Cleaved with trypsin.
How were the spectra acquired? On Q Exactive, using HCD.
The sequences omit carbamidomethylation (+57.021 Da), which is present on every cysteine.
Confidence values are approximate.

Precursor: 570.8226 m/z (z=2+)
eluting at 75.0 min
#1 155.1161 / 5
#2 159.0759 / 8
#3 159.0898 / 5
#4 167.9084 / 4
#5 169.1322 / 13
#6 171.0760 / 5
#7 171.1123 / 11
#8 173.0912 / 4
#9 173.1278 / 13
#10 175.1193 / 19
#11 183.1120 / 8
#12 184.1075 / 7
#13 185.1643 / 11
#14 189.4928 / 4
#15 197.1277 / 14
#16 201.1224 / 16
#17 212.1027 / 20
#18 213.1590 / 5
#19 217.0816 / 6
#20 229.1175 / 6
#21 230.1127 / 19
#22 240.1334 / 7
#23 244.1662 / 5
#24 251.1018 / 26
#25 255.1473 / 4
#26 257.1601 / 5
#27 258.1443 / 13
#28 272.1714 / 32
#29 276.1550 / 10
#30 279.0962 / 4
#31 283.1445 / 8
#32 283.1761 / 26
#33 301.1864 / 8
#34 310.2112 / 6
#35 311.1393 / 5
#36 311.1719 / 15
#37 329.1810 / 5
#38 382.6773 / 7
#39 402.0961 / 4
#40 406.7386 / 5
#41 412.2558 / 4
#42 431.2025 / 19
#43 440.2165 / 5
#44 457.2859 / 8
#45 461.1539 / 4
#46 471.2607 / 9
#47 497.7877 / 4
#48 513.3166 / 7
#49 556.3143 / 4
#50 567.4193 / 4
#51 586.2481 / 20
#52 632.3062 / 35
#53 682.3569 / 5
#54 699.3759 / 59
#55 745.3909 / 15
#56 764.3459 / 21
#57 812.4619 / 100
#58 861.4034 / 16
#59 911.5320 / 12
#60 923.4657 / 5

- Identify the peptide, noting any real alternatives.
    AGTVLEGQIPR (0.99)

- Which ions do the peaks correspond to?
    159.08 internal GT
  173.13 internal TV-CO
  175.12 y1
  183.11 internal TV-H2O
  185.16 internal VL-CO
  201.12 internal TV
  212.10 b3-H2O
  213.16 internal VL
  230.11 b3
  240.13 internal GTV-H2O
  255.15 y2-NH3
  258.14 internal GTV
  272.17 y2
  301.19 a4
  311.17 b4-H2O
  329.18 b4
  406.74 y7++
  497.79 y9-H2O++
  513.32 y4
  682.36 y6-NH3
  699.38 y6
  812.46 y7
  911.53 y8